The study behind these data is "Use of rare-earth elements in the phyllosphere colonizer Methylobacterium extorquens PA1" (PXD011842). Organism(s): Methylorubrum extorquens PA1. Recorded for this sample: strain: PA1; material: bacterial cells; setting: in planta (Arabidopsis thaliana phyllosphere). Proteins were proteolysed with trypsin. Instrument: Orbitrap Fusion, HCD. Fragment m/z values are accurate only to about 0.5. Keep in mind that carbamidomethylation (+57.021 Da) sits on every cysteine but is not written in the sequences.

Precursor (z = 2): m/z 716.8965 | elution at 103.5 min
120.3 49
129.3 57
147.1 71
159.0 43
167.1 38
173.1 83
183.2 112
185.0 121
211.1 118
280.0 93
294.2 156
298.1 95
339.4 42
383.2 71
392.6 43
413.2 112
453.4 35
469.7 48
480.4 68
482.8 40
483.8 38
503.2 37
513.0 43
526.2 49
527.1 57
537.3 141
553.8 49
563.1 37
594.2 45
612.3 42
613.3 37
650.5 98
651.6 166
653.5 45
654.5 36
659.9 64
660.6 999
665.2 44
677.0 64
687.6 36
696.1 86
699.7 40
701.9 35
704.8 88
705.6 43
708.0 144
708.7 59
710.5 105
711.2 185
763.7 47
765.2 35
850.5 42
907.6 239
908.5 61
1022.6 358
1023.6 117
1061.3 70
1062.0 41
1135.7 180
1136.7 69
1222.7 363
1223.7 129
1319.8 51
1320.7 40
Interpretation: IPSLDGSLLGWFK, 0.99
Formula: C69H105N15O18; Theoretical neutral mass: 1431.7762 Da; Share of listed intensity explained: 67%; Bond coverage: 12 of 12; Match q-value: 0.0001; Precursor neutral mass: 1431.778 Da
Fragment assignments: 660.6 y12++; 1222.7 y11; 1022.6 y9; 907.6 y8; 1135.7 y10; 651.6 y12-H2O++; 294.2 y2; 708.0 p-H2O++; 537.3 y4; 1223.7 y11 13C; 211.1 b2; 1023.6 y9 13C; 183.2 a2; 650.5 y5; 298.1 b3; 280.0 b3-H2O; 383.2 a4; 147.1 y1; 1136.7 y10 13C; 480.4 y3; 908.5 y8 13C; 1319.8 y12; 120.3 F immonium; 526.2 b5; 763.7 y6; 159.0 W immonium; 850.5 y7; 1320.7 y12 13C